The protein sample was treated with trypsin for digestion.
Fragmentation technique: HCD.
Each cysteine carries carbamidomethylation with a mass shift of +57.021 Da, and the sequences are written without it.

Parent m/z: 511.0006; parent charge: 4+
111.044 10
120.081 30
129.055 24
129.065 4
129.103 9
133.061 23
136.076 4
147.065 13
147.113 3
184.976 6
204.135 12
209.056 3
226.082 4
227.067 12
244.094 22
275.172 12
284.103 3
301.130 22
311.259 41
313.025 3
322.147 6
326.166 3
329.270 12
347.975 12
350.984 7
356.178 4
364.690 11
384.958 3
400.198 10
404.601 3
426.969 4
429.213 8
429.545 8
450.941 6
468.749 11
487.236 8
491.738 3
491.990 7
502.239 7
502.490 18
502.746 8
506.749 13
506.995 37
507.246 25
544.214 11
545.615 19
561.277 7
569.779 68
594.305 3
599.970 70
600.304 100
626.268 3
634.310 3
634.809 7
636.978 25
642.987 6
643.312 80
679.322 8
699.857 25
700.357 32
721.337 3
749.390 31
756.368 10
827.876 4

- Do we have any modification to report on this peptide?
  Negative.

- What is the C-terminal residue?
  K = lysine.

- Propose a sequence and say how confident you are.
  DQYHVLFDSYRDNIAGK, probability 0.99

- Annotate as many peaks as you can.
  y6-NH3 600.30; y11^2+ 643.31; y15^3+ 599.97; y10^2+ 569.78; y12^2+ isotope 700.36; y13^2+ 749.39; F immonium 120.08; y12^2+ 699.86; int. YH 301.13; b2 244.09; y14^3+ 545.62; p-NH3^4+ 506.75; y2 204.14; b2-NH3 227.07; y3 275.17; y8^2+ 468.75; b4 544.21; int. YHV 400.20; b6 756.37; y1-H2O 129.10; y11^3+ isotope 429.55; y11^3+ 429.21; b5^2+ 322.15; Y immonium 136.08; int. AG 129.07; b2-H2O 226.08; y1 147.11; y11-H2O^2+ 634.31

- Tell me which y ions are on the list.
  y1, y2, y3, y8, y10, y11, y12, y13, y14 and y15.

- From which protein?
  N-acetylglucosamine-1-phosphotransferase subunits alpha/beta (GNPTAB, Q3T906), residues 47 to 63.

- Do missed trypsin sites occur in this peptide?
  Missed cleavages: 1; C-terminal to R11.

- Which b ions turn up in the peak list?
  b2, b4, b5 and b6.